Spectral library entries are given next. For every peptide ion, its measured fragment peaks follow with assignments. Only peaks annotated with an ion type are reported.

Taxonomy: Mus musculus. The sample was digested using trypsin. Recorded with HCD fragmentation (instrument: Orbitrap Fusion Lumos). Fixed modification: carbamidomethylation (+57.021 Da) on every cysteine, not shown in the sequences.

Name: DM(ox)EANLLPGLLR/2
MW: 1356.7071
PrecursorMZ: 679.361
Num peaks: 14
102.055 7 imm. E
104.053 8 imm. M
175.119 35 y1
199.071 15 b2-CH4SO
200.139 70 internal-NL-CO
228.134 27 internal-NL
263.070 33 b2
392.110 28 b3
555.360 100 y5
668.444 45 y6
781.526 14 y7
895.569 41 y8
966.598 38 y9
1095.645 31 y10
Match confidence: very strong

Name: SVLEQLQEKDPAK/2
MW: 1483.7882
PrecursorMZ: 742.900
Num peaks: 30
102.055 9 imm. E
129.102 33 y1-H2O
130.086 8 y1-NH3
147.113 39 y1
159.113 39 a2
169.097 6 b2-H2O
187.107 49 b2
215.139 6 internal-LE-CO
218.149 8 y2
243.134 15 internal-LE
258.108 4 internal-EQ
258.144 5 internal-EK
300.192 19 b3
315.202 100 y3
371.192 15 internal-LEQ
429.233 6 b4
430.228 5 y4
520.271 6 y9-NH3^2+
558.326 5 y5
584.298 6 y10-H2O^2+
593.309 6 y10^2+
649.848 20 y11^2+
687.374 6 y6
798.403 7 y7-NH3
815.420 15 y7
928.509 31 y8
1039.537 6 y9-NH3
1056.569 8 y9
1170.588 34 b10
1185.603 19 y10
Match confidence: very strong